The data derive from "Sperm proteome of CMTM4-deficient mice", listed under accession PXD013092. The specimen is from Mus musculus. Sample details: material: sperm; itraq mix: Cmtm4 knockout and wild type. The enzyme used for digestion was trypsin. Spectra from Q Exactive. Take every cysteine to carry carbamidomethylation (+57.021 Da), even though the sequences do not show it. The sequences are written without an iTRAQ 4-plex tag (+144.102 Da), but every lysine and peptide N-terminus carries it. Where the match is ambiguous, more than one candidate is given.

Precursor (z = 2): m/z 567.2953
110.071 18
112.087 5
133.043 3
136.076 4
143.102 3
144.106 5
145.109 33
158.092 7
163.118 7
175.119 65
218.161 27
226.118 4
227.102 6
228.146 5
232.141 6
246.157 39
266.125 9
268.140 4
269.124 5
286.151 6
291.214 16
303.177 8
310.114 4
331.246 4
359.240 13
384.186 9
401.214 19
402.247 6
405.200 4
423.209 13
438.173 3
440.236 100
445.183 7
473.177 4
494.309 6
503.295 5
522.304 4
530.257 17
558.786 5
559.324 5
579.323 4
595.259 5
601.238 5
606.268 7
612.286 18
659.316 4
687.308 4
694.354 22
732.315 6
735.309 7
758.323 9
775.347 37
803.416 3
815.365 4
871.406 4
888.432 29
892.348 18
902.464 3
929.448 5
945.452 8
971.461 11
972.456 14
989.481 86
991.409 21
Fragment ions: y1 +R = 175.119 | y2 +Q = 303.177 | y3 +H = 440.236 | y5 +GD = 612.286 | y6 +Y = 775.347 | y7 +I = 888.432 | b1 +T = 246.157 | b2 +I = 359.240 | b3 +Y = 522.304 | b4 +G = 579.323 | b5 +D = 694.354 | y1-NH3 = 158.092 | y2-NH3 = 286.151 | y3-NH3 = 423.209 | y5-NH3 = 595.259 | y6-NH3 = 758.323 | y7-NH3 = 871.406 | a1 = 218.161 | a2 = 331.246 | a3 = 494.309 | precursor-NH3 2+ = 558.786 | internal HQ = 266.125 | internal GDH = 310.114 | internal GDHQ = 438.173 | internal YGDH = 473.177 | imm(H) = 110.071 | imm(R-NH3) = 112.087 | imm(Y) = 136.076 | intact tag = 145.109
Putative peptide: TIYGDHQR [almost certain]
Modified residues: only the fixed ones
Formula: C46[13C]3H76N15[15N]O15
Calculated mass: 1132.5747 Da
Mass error: +1.2 ppm
Matched intensity: 60%
Bonds covered: 7 of 7
From protein: Acetyl-coenzyme A synthetase 2-like, mitochondrial (Acss1, Q99NB1)
Protein positions: 502-509
Taxon: Mus musculus
Precursor neutral mass: 1132.576 Da
Residues the ladder does not order: none